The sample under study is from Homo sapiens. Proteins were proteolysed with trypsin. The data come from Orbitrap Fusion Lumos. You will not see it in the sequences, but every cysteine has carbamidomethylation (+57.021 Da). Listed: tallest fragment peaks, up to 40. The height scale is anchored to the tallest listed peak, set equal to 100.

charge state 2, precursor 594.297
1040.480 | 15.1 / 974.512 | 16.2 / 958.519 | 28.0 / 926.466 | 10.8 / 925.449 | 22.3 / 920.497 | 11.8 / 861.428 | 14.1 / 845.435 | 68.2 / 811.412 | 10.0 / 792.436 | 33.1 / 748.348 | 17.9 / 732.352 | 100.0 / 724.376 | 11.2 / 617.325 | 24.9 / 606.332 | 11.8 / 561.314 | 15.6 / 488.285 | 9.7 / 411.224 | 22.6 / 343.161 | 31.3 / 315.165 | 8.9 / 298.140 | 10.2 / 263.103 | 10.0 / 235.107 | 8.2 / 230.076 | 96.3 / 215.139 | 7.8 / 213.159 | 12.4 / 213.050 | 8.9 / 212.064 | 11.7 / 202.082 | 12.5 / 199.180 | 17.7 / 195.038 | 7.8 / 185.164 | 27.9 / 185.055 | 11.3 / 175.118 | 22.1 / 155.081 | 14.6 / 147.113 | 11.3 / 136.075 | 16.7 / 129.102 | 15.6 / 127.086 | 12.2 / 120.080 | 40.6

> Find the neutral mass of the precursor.
A neutral mass of 1186.579 Da follows from (m/z − 1.00728) × 2.

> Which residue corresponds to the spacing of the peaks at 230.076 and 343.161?
The two peaks differ by 113.085; this matches leucine or isoleucine (L/I), residue mass 113.084.

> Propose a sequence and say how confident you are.
1. DNLIDEELAR	99%

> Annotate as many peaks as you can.
175.118 = y1 | 488.285 = y4 | 617.325 = y5 | 732.352 = y6 | 845.435 = y7 | 958.519 = y8 | 230.076 = b2 | 343.161 = b3 | 212.064 = b2-H2O | 213.050 = b2-NH3 | 202.082 = a2 | 315.165 = a3
Looks chimeric with: FDNSYSLWR/2 at m/z 594.28, with 263.103 = b2 | 561.314 = y4 | 724.376 = y5 | 811.412 = y6 | 925.449 = y7 | 1040.480 = y8